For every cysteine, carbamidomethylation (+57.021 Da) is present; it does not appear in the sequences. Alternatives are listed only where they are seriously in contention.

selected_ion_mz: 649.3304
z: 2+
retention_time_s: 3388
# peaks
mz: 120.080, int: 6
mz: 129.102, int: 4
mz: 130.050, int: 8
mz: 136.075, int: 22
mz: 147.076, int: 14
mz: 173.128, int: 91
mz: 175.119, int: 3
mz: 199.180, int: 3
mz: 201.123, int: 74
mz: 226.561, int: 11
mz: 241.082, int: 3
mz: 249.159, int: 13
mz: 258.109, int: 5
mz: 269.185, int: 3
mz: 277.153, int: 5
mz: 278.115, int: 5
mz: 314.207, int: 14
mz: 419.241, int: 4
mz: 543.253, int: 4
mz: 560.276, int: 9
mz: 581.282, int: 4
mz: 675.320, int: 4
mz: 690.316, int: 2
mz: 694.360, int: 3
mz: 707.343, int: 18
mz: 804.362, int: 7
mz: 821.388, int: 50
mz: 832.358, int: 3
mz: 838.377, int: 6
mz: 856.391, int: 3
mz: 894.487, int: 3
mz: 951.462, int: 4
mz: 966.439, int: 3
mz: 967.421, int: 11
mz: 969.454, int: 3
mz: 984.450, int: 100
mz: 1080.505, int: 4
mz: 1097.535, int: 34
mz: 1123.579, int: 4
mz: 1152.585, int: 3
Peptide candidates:
* SLIYNFRQEQ	secure, 99%
Modified residues: none
Molecular formula: C58H88N16O18
Mass error: -0.0 ppm
Explained intensity: 89%
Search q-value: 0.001
Protein's organism: Fervidobacterium pennivorans
Order taken from the database: S1-L2, Q8-E9
Interpreted peaks: y7 = 984.450, a2 = 173.128, b2 = 201.123, y6 = 821.388, y8 = 1097.535, imm(Y) = 136.075, y5 = 707.343, y1 = 147.076, b3 = 314.207, int(IY-CO) = 249.159, y7-NH3 = 967.421, y4 = 560.276, y1-NH3 = 130.050, y6-NH3 = 804.362, imm(F) = 120.080, int(YN) = 278.115, int(IY) = 277.153, y2-H2O = 258.109, int(YNFR) = 581.282, y4-NH3 = 543.253, y8-NH3 = 1080.505, y7-H2O = 966.439, b7 = 894.487, y5-NH3 = 690.316

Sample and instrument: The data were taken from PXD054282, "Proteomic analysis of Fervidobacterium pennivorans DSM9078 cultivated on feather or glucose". Biological source: Fervidobacterium pennivorans DSM 9078. The sample was digested using trypsin. Analysis was carried out on Orbitrap Exploris 480.